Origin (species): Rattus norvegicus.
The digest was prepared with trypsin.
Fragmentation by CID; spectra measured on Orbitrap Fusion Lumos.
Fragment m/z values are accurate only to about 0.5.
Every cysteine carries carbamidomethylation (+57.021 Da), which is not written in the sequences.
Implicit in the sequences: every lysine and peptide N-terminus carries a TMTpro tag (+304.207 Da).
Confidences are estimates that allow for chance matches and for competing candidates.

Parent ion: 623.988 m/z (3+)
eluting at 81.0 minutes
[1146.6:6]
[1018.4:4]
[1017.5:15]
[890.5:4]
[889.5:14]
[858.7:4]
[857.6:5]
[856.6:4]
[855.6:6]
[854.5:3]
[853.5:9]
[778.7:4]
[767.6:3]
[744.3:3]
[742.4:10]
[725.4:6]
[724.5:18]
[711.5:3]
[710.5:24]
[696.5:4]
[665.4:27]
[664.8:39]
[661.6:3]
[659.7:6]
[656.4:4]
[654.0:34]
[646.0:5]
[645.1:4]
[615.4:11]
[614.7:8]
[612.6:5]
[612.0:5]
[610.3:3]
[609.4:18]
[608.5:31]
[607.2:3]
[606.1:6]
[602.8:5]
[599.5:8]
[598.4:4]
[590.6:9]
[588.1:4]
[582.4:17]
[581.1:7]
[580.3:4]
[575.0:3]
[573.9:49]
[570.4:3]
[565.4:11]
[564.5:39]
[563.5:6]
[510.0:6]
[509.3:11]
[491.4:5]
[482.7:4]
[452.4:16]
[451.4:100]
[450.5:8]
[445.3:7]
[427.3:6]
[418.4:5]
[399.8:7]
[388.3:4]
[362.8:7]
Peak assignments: y4^2 427.3; b4^2 445.3; y1 451.4; y1 M+1 452.4; y5^2 491.4; b5^2 509.3; y2 564.5; y2 M+1 565.4; b6^2 573.9; b2 582.4; b7^2 654.0; b8^2 710.5; y3 724.5; b3 742.4; y4 853.5; y4 M+1 854.5; b4 889.5; b4 M+1 890.5; b5 1017.5; b5 M+1 1018.4; b6 1146.6
Match: YNCFQECLK
Match confidence: near certain, 99%
Mods: only the fixed ones | Molecular formula: C70[13C]14H130N16[15N]4O23S2 | Monoisotopic mass: 1868.9410 Da | Cleavages seen: 7 of 8 | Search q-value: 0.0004 | Stretches of unproven order: Y1-N2